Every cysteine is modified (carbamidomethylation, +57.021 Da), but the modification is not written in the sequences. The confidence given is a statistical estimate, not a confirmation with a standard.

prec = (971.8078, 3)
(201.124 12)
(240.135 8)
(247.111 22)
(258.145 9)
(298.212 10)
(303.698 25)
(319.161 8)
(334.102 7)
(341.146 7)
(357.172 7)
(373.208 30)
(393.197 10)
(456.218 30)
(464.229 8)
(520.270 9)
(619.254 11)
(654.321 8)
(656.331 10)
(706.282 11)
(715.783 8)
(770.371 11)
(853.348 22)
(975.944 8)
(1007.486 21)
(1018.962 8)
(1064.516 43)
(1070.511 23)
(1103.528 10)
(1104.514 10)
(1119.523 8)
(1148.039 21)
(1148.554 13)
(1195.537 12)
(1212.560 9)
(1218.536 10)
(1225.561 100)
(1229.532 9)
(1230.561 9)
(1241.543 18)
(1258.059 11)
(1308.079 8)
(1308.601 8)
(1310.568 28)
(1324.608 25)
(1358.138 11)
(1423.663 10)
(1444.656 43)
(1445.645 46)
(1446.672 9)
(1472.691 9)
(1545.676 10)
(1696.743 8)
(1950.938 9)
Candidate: not identified

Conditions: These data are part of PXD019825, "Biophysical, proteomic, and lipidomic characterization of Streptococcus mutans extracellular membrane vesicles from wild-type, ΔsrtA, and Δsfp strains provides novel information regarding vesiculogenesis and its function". The sample derives from Streptococcus mutans serotype C. Experimental condition: material: cytoplasmic membrane; medium: Terleckyj defined medium; genotype: srtA deletion. The sample was digested using trypsin. Mass spectrometer used: Q Exactive HF.